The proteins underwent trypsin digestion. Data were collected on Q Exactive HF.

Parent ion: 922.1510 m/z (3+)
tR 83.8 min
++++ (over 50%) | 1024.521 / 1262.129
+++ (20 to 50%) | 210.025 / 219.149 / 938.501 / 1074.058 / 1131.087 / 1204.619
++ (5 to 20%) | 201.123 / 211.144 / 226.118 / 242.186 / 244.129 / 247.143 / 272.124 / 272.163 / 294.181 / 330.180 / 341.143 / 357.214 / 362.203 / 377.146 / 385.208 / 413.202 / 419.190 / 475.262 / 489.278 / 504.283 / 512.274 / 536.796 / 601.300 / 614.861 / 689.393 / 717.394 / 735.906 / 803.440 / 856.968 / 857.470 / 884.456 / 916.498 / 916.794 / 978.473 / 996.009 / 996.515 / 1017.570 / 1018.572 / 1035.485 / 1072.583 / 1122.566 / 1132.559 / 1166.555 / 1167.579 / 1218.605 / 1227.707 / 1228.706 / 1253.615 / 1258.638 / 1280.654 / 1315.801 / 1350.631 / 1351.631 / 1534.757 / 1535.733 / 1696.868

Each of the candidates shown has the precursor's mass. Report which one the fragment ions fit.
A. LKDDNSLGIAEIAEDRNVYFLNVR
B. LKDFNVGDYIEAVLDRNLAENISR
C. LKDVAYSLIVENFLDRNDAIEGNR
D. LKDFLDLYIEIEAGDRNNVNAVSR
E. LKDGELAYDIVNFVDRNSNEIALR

Select B (LKDFNVGDYIEAVLDRNLAENISR). b and y ions matched in the spectrum: 5 for A, 16 for B, 6 for C, 7 for D and 7 for E.

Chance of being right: 0.99
Ion assignments:
- int. IS, 201.12
- b2, 242.19
- b4-NH3++, 244.13
- int. VGD, 272.12
- b3, 357.21
- int. DFN, 377.15
- y4, 489.28
- b4, 504.28
- y9++, 536.80
- b5-NH3, 601.30
- b6, 717.39
- y13++, 735.91
- y15++, 856.97
- y15++ isotope, 857.47
- y23+++, 884.46
- y16++, 938.50
- y17++, 996.01
- y17++ isotope, 996.52
- y18++, 1024.52
- b9-NH3, 1035.49
- y9, 1072.58
- b19++, 1074.06
- y20-NH3++, 1122.57
- y20++, 1131.09
- y21++, 1204.62
- y22-NH3++, 1253.62
- y22++, 1262.13